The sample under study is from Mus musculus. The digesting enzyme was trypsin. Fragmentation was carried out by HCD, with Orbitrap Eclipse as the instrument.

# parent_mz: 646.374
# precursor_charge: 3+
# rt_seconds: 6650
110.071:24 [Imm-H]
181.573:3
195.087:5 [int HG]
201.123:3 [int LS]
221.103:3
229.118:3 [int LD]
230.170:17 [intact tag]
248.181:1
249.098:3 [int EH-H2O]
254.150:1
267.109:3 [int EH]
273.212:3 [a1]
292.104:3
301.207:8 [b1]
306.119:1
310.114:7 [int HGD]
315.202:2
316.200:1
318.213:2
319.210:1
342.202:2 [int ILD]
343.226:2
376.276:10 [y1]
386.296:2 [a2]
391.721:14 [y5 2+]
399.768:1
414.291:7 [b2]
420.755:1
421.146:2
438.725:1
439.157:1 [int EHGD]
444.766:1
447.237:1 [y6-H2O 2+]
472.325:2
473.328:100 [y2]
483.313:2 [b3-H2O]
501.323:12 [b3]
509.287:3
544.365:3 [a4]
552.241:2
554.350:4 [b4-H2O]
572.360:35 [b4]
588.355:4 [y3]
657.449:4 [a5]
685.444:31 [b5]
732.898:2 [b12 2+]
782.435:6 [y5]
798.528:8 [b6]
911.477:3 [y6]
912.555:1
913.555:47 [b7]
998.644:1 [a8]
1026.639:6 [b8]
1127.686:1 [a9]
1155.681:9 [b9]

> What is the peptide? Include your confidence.
[TMT6plex]-ALSAILDIEHGDPK[TMT6plex] (0.99)

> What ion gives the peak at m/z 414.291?
Identity of m/z 414.291: b2 - the first 2 residues (AL), charge 1+.

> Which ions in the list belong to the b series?
b1, b2, b3, b4, b5, b6, b7, b8, b9 and b12.

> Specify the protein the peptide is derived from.
Platelet-activating factor acetylhydrolase (Pla2g7, Q60963), residues 231 to 244.

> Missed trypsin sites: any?
It has none.